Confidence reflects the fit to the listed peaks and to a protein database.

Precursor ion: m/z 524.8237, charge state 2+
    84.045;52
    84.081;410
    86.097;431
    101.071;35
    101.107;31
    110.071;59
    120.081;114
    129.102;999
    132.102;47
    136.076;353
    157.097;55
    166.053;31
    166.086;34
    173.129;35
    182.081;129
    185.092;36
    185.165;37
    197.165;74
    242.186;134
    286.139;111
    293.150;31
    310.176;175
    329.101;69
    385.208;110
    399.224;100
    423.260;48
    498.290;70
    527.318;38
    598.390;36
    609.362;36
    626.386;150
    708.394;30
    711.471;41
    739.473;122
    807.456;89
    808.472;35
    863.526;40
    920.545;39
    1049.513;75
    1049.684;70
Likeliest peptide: KIVDAVIKY
Confidence in the match: 0.99
Close rivals: none found
Modifications: none | Chemical formula: C50H85N11O13 | Calculated monoisotopic mass: 1047.6328 Da | Matched intensity: 57% | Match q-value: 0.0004 | Source protein: SWI/SNF-related matrix-associated actin-dependent regulator of chromatin subfamily A member 4 (SMARCA4, P51532) | Protein's organism: Homo sapiens | Residues the ladder does not order: D4-A5
Labelled peaks: immonium K-NH3 = 84.081 | immonium L/I = 86.097 | a1 = 101.107 | immonium Y = 136.076 | y1 = 182.081 | b2 = 242.186 | int. VDA = 286.139 | y2-NH3 = 293.150 | y2 = 310.176 | int. VDAV = 385.208 | int. IVDA = 399.224 | y3 = 423.260 | b5 = 527.318 | a6 = 598.390 | b6-NH3 = 609.362 | b6 = 626.386 | y6 = 708.394 | a7 = 711.471 | b7 = 739.473 | y7 = 807.456 | y8 = 920.545

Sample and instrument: This sample is of Homo sapiens origin. Which protease was used? None; the peptides were measured undigested. Spectra were acquired on orbitrap.